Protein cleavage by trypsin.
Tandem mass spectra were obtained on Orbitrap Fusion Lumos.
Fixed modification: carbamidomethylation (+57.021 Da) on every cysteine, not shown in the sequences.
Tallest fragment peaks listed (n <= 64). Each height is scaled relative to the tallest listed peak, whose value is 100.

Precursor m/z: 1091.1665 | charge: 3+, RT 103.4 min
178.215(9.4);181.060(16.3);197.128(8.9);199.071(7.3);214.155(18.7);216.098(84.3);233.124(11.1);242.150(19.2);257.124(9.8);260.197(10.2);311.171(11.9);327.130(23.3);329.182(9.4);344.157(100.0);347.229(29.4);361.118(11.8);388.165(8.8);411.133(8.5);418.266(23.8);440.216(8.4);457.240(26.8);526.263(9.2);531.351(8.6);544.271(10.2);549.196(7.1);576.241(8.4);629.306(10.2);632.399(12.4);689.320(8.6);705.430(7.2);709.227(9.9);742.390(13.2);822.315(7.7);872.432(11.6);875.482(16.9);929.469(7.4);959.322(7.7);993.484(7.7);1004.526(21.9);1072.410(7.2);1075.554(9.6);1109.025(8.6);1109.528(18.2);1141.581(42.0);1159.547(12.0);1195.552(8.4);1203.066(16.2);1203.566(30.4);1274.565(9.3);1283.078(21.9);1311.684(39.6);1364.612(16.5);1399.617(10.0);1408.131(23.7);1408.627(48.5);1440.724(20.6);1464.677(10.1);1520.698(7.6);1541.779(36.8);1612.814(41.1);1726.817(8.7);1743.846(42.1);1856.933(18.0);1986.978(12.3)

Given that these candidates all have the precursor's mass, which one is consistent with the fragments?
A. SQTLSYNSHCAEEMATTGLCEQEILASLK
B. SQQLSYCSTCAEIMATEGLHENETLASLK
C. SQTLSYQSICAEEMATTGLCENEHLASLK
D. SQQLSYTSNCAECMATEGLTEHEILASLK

B: SQQLSYCSTCAEIMATEGLHENETLASLK.

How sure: 0.99
Ions assigned:
mz,ion
199.071,b2-NH3
214.155,internal QL-CO
216.098,b2
242.150,internal QL
257.124,internal QQ
260.197,y2
311.171,internal QLS-H2O
327.130,b3-NH3
329.182,internal QLS
344.157,b3
347.229,y3
361.118,internal CAE
411.133,internal SYC
418.266,y4
440.216,b4-NH3
457.240,b4
526.263,b5-H2O
531.351,y5
544.271,b5
632.399,y6
689.320,b6-H2O
872.432,y16(2+)
875.482,y8
993.484,y18(2+)
1004.526,y9
1109.025,y20(2+)
1109.528,y20(2+)+i
1141.581,y10
1159.547,y21(2+)
1203.066,y22(2+)
1203.566,y22(2+)+i
1274.565,y23-NH3(2+)
1283.078,y23(2+)
1311.684,y12
1364.612,y24(2+)
1399.617,y25-NH3(2+)
1408.131,y25(2+)
1408.627,y25(2+)+i
1440.724,y13
1464.677,y26(2+)
1541.779,y14
1612.814,y15
1726.817,y16-NH3
1743.846,y16
1856.933,y17